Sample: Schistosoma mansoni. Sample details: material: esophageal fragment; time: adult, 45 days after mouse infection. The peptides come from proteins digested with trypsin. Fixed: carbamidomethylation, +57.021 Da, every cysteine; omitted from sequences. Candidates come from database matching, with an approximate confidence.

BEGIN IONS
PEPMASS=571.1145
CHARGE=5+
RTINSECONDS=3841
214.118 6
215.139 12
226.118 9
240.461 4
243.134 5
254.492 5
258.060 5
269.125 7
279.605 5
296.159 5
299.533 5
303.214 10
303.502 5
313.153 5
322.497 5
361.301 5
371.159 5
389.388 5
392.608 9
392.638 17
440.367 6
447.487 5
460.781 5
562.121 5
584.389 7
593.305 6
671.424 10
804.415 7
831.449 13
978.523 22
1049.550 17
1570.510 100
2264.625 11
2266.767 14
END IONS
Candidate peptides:
1. NVSVADKSVQWKPLLHAFCSALRPK	90%
Modified residues: only the fixed ones; Formula: C129H207N37O34S; Calculated mass: 2850.5327 Da; Observed mass: 2850.536 Da; Order taken from the database: N1-V2, S3-H16, A21-K25
What each peak is: 214.118 b2, 584.389 y5, 671.424 y6, 831.449 y7, 978.523 y8, 1049.550 y9